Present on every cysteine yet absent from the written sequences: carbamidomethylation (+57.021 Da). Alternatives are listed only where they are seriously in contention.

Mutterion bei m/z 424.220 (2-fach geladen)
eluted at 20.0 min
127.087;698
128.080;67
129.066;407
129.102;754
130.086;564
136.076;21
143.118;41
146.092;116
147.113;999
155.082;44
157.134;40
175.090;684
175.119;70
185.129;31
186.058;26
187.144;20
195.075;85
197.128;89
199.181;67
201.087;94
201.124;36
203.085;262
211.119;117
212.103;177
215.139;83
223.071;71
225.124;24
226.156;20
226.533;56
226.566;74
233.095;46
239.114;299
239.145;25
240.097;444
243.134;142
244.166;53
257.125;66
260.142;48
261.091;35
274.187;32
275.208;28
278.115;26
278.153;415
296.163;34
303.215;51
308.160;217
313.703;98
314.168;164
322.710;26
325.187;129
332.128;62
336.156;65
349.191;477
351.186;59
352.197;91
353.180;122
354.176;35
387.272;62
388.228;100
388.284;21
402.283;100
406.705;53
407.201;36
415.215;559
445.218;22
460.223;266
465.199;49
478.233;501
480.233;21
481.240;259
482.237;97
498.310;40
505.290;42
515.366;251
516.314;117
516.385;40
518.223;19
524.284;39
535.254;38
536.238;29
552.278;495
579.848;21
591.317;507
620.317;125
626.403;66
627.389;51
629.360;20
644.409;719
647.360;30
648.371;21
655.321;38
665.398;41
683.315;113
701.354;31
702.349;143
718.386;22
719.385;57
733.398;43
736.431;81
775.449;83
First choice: QQIEAMK
P(correct): 0.99
PTMs: none
Elemental formula: C35H62N10O12S
Theoretical neutral mass: 846.4269 Da
Share of listed intensity explained: 52%
Backbone bonds with an ion: 5 of 6
Protein's organism: Fervidobacterium pennivorans
Observed mass: 846.425 Da
Order not shown by the fragments: none
Identified fragments: 129.102 (y1-H2O) | 130.086 (y1-NH3) | 147.113 (y1) | 201.087 (internal EA) | 215.139 (internal IE-CO) | 225.124 (internal IE-H2O) | 239.114 (b2-H2O) | 240.097 (b2-NH3) | 243.134 (internal IE) | 257.125 (b2) | 260.142 (y2-H2O) | 278.153 (y2) | 296.163 (y5++) | 349.191 (y3) | 351.186 (y6-H2O++) | 352.197 (b3-H2O) | 353.180 (b3-NH3) | 415.215 (prec-H2O++) | 460.223 (y4-H2O) | 478.233 (y4) | 481.240 (b4-H2O) | 552.278 (b5-H2O) | 591.317 (y5) | 683.315 (b6-H2O) | 702.349 (y6-NH3)
Likely interfering peptide: AMELVRK (2+), giving 203.085 (b2) | 303.215 (y2) | 332.128 (b3) | 402.283 (y3) | 515.366 (y4) | 644.409 (y5) | 775.449 (y6)

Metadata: In terms of species, the sample is from Fervidobacterium pennivorans DSM 9078. The sample: strain: DSM 9078; genome: CP003260. Cleavage enzyme: trypsin. Data were collected on Orbitrap Exploris 480.